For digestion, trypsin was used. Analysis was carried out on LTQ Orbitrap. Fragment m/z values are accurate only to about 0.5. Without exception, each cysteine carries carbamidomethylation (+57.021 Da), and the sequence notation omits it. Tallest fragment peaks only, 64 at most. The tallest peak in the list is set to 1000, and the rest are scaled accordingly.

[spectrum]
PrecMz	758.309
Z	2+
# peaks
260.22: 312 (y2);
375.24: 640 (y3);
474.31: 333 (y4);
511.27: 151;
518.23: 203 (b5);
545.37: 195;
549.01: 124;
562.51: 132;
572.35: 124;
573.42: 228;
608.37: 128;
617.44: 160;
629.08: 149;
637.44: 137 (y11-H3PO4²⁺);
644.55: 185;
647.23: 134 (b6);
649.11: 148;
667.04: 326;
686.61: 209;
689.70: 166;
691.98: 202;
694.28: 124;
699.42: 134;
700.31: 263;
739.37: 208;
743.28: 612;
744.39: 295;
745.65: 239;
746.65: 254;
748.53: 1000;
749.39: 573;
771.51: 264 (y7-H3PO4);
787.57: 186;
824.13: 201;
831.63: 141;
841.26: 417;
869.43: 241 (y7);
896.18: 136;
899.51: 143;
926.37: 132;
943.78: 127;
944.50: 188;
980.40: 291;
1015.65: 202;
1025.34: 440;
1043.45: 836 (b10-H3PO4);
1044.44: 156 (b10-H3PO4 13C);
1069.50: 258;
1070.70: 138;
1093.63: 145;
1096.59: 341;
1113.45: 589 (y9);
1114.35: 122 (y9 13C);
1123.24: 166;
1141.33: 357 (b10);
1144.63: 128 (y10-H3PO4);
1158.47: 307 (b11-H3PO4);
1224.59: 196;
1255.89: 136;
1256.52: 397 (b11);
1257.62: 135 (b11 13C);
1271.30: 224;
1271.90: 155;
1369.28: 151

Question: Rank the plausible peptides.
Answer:
1) SGEEDEDS(ph)LVDLK (0.99)

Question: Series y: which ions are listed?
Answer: y2, y3, y4, y7 and y9.

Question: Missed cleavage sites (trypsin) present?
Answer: Missed cleavages: none.

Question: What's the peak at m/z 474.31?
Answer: Ion: y4. m/z: 474.31. Corresponds to the last 4 residues (VDLK), charge 1+.